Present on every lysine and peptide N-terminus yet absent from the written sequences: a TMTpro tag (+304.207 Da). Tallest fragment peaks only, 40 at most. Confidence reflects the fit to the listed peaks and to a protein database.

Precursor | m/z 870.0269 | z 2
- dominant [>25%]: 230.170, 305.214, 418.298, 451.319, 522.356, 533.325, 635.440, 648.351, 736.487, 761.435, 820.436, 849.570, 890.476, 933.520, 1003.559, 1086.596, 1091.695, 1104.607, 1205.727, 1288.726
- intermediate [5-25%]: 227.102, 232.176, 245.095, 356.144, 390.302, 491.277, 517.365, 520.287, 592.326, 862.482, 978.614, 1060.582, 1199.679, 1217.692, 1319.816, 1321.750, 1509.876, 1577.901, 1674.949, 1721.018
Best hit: IDDLELTLAK (99%)
Precursor mass error: +1.1 ppm
Neutral mass: 1738.039 Da
Peptide ends: one end was not made by the enzyme
Residues whose order the peaks leave open: none
Peaks accounted for: 305.214 (cleaved tag); 390.302 (a1); 418.298 (b1); 451.319 (y1); 522.356 (y2); 533.325 (b2); 635.440 (y3); 648.351 (b3); 736.487 (y4); 761.435 (b4); 849.570 (y5); 862.482 (a5); 890.476 (b5); 978.614 (y6); 1003.559 (b6); 1086.596 (b7-H2O); 1091.695 (y7); 1104.607 (b7); 1199.679 (b8-H2O); 1217.692 (b8); 1288.726 (b9); 1321.750 (y9)

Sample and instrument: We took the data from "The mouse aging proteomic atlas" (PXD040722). The sample was sourced from Mus musculus. Sample details: strain: C57BL/6J; genotype: wild type; mixed in run: ages 6, 15, 24 and 30 months. Protease for the digest: trypsin. The mass spectrometer was Orbitrap Fusion Lumos.